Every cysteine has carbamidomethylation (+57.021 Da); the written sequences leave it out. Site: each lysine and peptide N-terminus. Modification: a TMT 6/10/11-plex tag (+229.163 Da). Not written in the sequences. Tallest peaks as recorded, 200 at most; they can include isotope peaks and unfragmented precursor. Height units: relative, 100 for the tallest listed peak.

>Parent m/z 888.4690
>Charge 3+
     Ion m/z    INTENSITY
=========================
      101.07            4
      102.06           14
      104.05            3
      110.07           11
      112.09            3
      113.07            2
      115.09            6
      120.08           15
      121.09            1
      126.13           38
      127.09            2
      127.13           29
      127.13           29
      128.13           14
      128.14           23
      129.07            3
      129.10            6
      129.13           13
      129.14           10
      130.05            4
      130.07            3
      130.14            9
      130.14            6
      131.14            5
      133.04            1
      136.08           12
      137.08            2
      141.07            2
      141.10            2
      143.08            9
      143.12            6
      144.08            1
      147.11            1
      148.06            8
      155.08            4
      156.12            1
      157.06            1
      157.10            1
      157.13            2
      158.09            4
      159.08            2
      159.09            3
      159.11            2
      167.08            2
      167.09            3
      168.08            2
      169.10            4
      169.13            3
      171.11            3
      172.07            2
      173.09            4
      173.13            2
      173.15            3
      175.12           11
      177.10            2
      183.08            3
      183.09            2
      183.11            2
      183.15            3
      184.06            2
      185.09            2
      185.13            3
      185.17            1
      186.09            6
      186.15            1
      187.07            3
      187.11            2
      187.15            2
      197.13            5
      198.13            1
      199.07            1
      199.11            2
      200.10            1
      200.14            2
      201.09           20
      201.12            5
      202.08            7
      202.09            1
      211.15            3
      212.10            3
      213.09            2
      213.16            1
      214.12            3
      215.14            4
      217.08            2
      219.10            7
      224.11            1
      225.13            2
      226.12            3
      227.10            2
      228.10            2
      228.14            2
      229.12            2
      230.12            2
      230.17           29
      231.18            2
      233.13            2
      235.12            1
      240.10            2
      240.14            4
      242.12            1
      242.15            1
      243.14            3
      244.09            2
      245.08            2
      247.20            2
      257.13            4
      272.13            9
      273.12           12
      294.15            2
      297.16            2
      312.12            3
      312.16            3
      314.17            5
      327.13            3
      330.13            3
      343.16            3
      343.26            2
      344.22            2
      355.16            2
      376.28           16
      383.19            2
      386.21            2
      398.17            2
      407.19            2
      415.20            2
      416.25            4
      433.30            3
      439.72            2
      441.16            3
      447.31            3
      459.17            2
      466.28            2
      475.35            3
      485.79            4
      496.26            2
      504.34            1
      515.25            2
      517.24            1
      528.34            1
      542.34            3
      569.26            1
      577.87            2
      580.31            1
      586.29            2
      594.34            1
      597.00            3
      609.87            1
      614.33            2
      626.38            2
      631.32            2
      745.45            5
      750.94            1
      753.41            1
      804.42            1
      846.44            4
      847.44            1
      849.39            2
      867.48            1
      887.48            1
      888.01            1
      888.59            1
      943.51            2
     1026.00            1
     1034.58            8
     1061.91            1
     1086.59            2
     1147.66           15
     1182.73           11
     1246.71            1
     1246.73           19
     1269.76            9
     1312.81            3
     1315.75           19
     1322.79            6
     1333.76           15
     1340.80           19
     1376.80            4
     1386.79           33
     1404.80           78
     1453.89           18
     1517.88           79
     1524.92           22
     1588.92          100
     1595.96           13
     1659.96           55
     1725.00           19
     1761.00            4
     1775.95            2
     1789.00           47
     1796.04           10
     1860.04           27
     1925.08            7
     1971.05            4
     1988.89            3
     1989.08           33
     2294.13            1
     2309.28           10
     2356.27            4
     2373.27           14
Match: M[Oxidation]NKGELVSAIAAEAELSNAAAE, probability 98%
Calculated mass: 2662.3889 Da; Share of listed intensity explained: 75%; Protein: DNA-binding protein HU family (hupB3, Q0K1U9); Organism: Cupriavidus necator; Precursor neutral mass: 2662.385 Da; Cleavage: one end was not made by the enzyme; Order not shown by the fragments: M1-E5, L16-A20
Ions assigned: 1588.92 b11, 1517.88 b10, 1404.80 b9, 1659.96 b12, 1789.00 b13, 126.13 reporter ion, 1386.79 b9-H2O, 1989.08 b15, 230.17 intact tag, 127.13 reporter ion, 127.13 reporter ion, 1860.04 b14, 128.14 reporter ion, 1524.92 b11-CH4SO, 201.09 y2-H2O, 1340.80 b9-CH4SO, 1725.00 b13-CH4SO, 1315.75 b8-H2O, 1246.73 b7, 1453.89 b10-CH4SO, 1333.76 b8, 1147.66 b6, 128.13 reporter ion, 102.06 Imm-E, 1595.96 b12-CH4SO, 129.13 reporter ion, 273.12 int SNA, 1182.73 b7-CH4SO, 1796.04 b14-CH4SO, 129.14 reporter ion, 143.08 int AA, 1269.76 b8-CH4SO, 130.14 reporter ion, 272.13 y3-H2O, 148.06 y1, 1034.58 b5, 219.10 y2, 1925.08 b15-CH4SO, 202.08 int SN, 115.09 int AA-CO, 130.14 reporter ion, 186.09 int NA, 201.12 int LS, 131.14 reporter ion, 314.17 int AEL, 2356.27 b19-H2O, 158.09 int NA-CO, 215.14 int EL-CO, 1761.00 a13, 416.25 b3-NH3(2+), 169.10 int VS-H2O, 1376.80 a9, 130.05 y1-H2O, 257.13 int NAA, 343.16 y4-H2O, 185.13 int AI, 330.13 int EAE, 243.14 int EL, 104.05 Imm-M, 214.12 int AAA, 312.12 int EAE-H2O, 187.07 int GE, 159.11 int VS-CO, 386.21 int LSNA, 157.13 int AI-CO, 183.11 int LS-H2O, 159.08 int SA, 173.13 int LS-CO, 231.18 intact tag+i, 225.13 int EL-H2O, 187.11 int VS, 141.07 int SA-H2O, 1086.59 b17-NH3(2+), 213.16 int LV, 202.09 y2-H2O+i, 185.17 int LV-CO

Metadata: Sample: Cupriavidus necator H16. The digest was prepared with trypsin. Mass spectrometer used: Q Exactive. The peak lists were processed by MaxQuant, which moves fragments of known charge to their 1+ m/z.